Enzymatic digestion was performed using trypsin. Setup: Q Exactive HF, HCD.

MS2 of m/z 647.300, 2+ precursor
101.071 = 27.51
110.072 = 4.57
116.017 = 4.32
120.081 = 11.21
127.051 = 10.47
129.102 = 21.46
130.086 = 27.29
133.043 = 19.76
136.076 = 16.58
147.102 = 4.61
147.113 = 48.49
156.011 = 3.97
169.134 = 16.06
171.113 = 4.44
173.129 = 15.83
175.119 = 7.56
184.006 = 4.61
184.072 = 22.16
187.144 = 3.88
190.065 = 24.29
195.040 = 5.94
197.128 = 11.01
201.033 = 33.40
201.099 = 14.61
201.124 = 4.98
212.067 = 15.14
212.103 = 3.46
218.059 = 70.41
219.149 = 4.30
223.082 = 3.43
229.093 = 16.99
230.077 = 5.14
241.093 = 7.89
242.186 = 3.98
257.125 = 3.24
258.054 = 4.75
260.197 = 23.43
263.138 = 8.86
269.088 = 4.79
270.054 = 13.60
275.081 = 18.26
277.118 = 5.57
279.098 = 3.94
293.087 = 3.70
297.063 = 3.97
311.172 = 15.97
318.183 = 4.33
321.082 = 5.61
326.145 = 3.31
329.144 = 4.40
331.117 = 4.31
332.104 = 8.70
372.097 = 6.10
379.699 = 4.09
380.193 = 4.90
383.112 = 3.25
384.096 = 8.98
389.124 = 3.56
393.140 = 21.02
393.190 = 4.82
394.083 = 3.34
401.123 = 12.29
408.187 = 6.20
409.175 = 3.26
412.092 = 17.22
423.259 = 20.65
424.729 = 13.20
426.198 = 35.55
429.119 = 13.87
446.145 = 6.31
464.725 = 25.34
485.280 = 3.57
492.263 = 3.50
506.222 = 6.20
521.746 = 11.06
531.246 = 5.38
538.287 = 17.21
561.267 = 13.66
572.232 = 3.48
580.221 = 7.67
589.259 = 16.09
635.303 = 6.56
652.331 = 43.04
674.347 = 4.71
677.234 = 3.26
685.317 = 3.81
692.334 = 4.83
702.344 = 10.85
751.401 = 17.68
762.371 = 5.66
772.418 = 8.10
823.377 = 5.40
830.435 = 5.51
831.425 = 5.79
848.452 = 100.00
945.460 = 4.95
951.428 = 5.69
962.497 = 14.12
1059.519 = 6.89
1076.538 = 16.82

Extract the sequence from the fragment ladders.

The neutral mass calculated from the precursor m/z 647.300 and charge 2+ is 1292.585 Da.

Starting from water plus a proton (19.018), the y series reads from the C-terminus:
y1 147.113: +128.095 = K
y2 260.197: +113.084 = L/I
y3 423.259: +163.062 = Y
y4 538.287: +115.028 = D
y5 652.331: +114.044 = N
y6 751.401: +99.070 = V
y7 848.452: +97.051 = P
y8 962.497: +114.045 = N
y9 1076.538: +114.041 = N
Last y -> MH+ (whole peptide): 217.05 = a mass that would fit C(+57.02) + G

b ladder from the N-terminus, baseline proton = 1.007:
b2 218.059: +217.052 = a mass that would fit C(+57.02) + G
b3 332.104: +114.045 = N
b4 446.145: +114.041 = N

What the steps support is {217.052}NNPVNDYLK; they leave the rest open. Read L as L or I.

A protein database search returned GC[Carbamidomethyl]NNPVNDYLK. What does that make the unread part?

- GC[Carbamidomethyl]: calculated 217.052, observed 217.052
Its calculated mass is 1292.582 Da, and the precursor gives 1292.585.

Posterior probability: 99%
Fragment assignments: y1 147.11, y2 260.20, y3 423.26, y4 538.29, y5 652.33, y6 751.40, y7 848.45, y7++ 424.73, y8 962.50, y9 1076.54, b2 218.06, b3 332.10, b4 446.15, y1-H2O 129.10, y1-NH3 130.09, y2-H2O 242.19, y5-NH3 635.30, y7-H2O 830.44, y7-NH3 831.43, y8-NH3 945.46, y9-NH3 1059.52, b4-NH3 429.12, a2 190.07, int(PV-CO) 169.13, int(PV) 197.13, int(NN-CO) 201.10, int(NP) 212.10, int(NN) 229.09, int(ND) 230.08, int(C[Carbamidomethyl]N) 275.08, int(DY) 279.10, int(NPV) 311.17, int(NNP) 326.15, int(VND) 329.14, int(C[Carbamidomethyl]NN) 389.12, int(NDY) 393.14, int(PVND) 426.20, int(NDYL) 506.22, int(PVNDY) 589.26, int(PVNDYL) 702.34, imm(C(cam)) 133.04, imm(Y) 136.08